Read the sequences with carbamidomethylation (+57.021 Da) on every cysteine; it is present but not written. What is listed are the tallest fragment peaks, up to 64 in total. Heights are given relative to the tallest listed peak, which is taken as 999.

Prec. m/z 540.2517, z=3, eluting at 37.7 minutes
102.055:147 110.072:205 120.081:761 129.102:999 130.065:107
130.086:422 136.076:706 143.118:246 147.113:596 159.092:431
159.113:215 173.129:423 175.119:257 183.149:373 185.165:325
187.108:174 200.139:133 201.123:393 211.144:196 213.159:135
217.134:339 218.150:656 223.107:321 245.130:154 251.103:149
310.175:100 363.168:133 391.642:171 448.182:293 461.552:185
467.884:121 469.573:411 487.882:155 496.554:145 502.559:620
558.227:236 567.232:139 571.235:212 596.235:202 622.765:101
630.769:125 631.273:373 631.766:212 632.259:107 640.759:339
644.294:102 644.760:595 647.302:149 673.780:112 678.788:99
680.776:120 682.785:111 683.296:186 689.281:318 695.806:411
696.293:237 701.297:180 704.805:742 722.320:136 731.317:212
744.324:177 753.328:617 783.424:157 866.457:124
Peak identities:
  102.06 imm(E)
  120.08 imm(F)
  129.10 y1-H2O+
  130.09 y1-NH3+
  136.08 imm(Y)
  147.11 y1+
  183.15 a2+
  200.14 y2-H2O+
  201.12 y2-NH3+
  211.14 b2+
  218.15 y2+
  502.56 y13+++
  622.77 y11-NH3++
  631.27 y11++
  695.81 y12-H2O++
  696.29 y12-NH3++
  704.81 y12++
  744.32 y13-H2O++
  753.33 y13++
Interpretation: LPFGNQAEYTLEAK with a calcium ion in place of two protons (+37.947 Da) (unlocalised)
Assignment confidence: uncertain
Neutral mass: 1617.733 Da

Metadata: Origin (species): Salmo salar. Recorded for this sample: material: blood serum. Digestion was done with trypsin. Spectra were acquired by HCD fragmentation; the instrument was Q Exactive.